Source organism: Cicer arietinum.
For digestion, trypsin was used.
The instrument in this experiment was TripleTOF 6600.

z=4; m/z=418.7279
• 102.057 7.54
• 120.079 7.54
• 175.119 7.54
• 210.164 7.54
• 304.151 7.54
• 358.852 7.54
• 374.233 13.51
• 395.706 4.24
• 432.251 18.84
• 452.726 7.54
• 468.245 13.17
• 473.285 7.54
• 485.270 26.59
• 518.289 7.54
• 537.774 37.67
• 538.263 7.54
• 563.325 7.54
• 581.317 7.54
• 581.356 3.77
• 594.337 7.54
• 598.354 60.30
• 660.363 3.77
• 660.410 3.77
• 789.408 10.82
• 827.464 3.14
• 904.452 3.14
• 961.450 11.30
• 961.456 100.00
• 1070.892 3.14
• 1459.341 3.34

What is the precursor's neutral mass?
Evaluating 4 × (m/z − 1.00728) gives 1670.882 Da.

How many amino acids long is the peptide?
Peptide length = 14 residues.

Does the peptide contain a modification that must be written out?
None.

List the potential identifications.
KVEQLLGDEDIKER - 99%

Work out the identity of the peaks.
175.119 y1; 358.852 y9^3; 432.251 y3; 452.726 y7^2; 468.245 b4-NH3; 485.270 b4; 537.774 y9^2; 598.354 b5; 660.363 y5; 789.408 y6; 961.456 y8

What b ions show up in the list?
b4 and b5.